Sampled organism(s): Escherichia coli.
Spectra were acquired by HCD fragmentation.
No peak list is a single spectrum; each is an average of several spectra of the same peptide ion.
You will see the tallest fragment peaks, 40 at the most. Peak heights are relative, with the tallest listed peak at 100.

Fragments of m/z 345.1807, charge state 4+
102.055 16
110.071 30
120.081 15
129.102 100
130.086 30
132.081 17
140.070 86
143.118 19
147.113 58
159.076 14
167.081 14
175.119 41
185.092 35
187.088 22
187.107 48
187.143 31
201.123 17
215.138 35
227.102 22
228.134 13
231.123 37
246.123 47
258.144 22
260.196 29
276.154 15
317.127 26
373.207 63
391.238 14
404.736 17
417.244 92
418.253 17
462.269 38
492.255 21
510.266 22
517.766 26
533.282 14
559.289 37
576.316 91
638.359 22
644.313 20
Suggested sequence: E(-18.01)TLEDAVKHPEK (0.99)
PTMs: cyclisation to pyroglutamate on E1; Share of listed intensity explained: 39%; Bond coverage: 6 of 11; From protein: Autonomous glycyl radical cofactor (grcA, P68066); Residues: 81-92; Order not shown by the fragments: E1-D5, A6-V7
Peak annotations: y1 (147.113) | y2 (276.154) | y3 (373.207) | y3^2+ (187.107) | y4 (510.266) | y5 (638.359) | y7^2+ (404.736) | y1-18 (129.102) | y1-17 (130.086) | y2-18 (258.144) | y4-18 (492.255) | y9-18^2+ (517.766) | a2 (185.092) | immonium E (102.055) | immonium H (110.071)